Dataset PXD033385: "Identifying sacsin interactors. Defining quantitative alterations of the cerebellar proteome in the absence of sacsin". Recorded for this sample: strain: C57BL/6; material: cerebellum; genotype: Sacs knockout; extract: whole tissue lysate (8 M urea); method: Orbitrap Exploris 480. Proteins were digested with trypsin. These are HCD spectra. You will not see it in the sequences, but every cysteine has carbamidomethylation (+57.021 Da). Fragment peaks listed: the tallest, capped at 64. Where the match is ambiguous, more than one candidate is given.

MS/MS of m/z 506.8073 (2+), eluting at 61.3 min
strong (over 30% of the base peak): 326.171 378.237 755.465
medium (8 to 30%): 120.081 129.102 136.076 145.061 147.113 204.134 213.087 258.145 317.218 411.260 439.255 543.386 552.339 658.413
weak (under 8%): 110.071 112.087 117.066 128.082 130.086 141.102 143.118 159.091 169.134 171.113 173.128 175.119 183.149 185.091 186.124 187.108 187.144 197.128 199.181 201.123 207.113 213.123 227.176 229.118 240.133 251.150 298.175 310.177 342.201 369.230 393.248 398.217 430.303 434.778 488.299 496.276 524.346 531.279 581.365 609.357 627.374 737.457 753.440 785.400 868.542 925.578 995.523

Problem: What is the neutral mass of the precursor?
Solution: Applying (m/z − 1.00728) × 2 yields 1011.600 Da.

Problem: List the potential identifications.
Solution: SGLPDLILGK [very strong]

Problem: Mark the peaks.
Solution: {"117.07": "a2", "129.10": "y1-H2O", "130.09": "y1-NH3", "143.12": "internal GL-CO", "145.06": "b2", "147.11": "y1", "171.11": "internal GL", "185.09": "internal PD-CO", "186.12": "y2-H2O", "187.11": "y2-NH3", "199.18": "internal LI-CO", "201.12": "internal DL-CO", "204.13": "y2", "213.09": "internal PD", "227.18": "internal LI", "229.12": "internal DL", "240.13": "b3-H2O", "258.15": "b3", "317.22": "y3", "326.17": "internal LPD", "342.20": "internal DLI", "369.23": "y7-H2O^2+", "378.24": "y7^2+", "430.30": "y4", "434.78": "y8^2+", "439.26": "internal LPDL", "543.39": "y5", "552.34": "internal PDLIL", "609.36": "internal PDLILG", "658.41": "y6", "737.46": "y7-H2O", "755.47": "y7", "868.54": "y8", "925.58": "y9"}

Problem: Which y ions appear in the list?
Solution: y1, y2, y3, y4, y5, y6, y7, y8 and y9.

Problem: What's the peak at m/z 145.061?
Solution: The peak at m/z 145.061 is b2: the first 2 residues (SG), charge 1+.

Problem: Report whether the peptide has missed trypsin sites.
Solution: No missed sites.